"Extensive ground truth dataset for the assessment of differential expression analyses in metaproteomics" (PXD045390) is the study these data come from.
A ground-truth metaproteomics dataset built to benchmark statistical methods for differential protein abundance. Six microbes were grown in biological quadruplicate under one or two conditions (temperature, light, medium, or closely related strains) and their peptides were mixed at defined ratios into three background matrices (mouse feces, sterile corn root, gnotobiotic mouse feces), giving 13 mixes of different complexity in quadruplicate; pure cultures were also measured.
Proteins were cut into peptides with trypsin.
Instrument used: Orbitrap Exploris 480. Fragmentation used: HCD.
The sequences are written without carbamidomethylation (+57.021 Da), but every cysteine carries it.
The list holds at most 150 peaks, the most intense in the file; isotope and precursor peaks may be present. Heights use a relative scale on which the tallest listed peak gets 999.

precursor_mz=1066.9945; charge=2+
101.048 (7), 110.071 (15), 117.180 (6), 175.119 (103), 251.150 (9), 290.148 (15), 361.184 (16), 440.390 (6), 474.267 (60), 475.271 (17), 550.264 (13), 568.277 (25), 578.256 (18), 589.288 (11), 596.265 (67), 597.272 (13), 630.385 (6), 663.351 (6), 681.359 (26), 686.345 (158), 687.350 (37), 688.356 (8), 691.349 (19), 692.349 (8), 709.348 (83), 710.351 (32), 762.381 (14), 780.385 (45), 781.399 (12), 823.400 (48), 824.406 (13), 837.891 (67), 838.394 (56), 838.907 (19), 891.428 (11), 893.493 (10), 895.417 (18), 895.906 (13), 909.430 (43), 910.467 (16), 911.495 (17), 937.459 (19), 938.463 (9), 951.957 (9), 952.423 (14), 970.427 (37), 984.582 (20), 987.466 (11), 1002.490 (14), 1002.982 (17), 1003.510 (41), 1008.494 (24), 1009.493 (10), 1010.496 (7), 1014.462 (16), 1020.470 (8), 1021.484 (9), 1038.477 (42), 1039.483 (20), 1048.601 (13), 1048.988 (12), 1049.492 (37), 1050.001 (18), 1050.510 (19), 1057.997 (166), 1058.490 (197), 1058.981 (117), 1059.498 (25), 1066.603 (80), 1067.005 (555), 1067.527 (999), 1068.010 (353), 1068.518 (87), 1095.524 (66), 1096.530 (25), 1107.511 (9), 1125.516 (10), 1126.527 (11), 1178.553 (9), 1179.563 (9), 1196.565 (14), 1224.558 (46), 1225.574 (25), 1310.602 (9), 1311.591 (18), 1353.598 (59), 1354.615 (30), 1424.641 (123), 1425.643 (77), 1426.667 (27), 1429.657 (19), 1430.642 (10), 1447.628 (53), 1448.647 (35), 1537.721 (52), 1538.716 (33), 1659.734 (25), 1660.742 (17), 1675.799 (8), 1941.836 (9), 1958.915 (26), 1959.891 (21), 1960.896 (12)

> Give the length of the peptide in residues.
It has 19 residues.

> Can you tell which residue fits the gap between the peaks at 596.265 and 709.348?
The distance between the peaks is 113.083, which fits the residue mass of leucine or isoleucine (L/I), 113.084.

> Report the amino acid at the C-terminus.
Arginine, R.

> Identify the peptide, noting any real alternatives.
ETLDHLAEESANHPDLADR
Chance of being right: 0.99

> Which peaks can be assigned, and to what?
110.071 (Imm-H), 175.119 (y1), 251.150 (internal-HL), 290.148 (y2), 361.184 (y3), 474.267 (y4), 475.271 (y4 iso1), 568.277 (a5), 578.256 (b5-H2O), 589.288 (y5), 596.265 (b5), 597.272 (b5 iso1), 681.359 (a6), 686.345 (y6), 687.350 (y6 iso1), 688.356 (y6 iso2), 691.349 (b6-H2O), 692.349 (b6-H2O iso1), 709.348 (b6), 710.351 (b6 iso1), 762.381 (b7-H2O), 780.385 (b7), 823.400 (y7), 824.406 (y7 iso1), 837.891 (y15++), 838.394 (y15++ iso1), 891.428 (b8-H2O), 895.417 (y16++), 909.430 (b8), 937.459 (y8), 938.463 (y8 iso1), 951.957 (y17++), 1002.490 (y18++), 1008.494 (y9), 1009.493 (y9 iso1), 1010.496 (y9 iso2), 1020.470 (b9-H2O), 1038.477 (b9), 1039.483 (b9 iso1), 1057.997 (prec-H2O++), 1058.490 (prec-H2O++ iso1), 1095.524 (y10), 1096.530 (y10 iso1), 1107.511 (b10-H2O), 1125.516 (b10), 1126.527 (b10 iso1), 1178.553 (b11-H2O), 1179.563 (b11-H2O iso1), 1196.565 (b11), 1224.558 (y11), 1310.602 (b12), 1353.598 (y12), 1424.641 (y13), 1425.643 (y13 iso1), 1429.657 (b13-H2O), 1430.642 (b13-NH3), 1447.628 (b13), 1537.721 (y14), 1538.716 (y14 iso1), 1659.734 (b15), 1660.742 (b15 iso1), 1941.836 (b18-NH3)

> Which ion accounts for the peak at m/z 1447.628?
mz=1447.628; ion=b13; description=the first 13 residues (ETLDHLAEESANH), charge 1+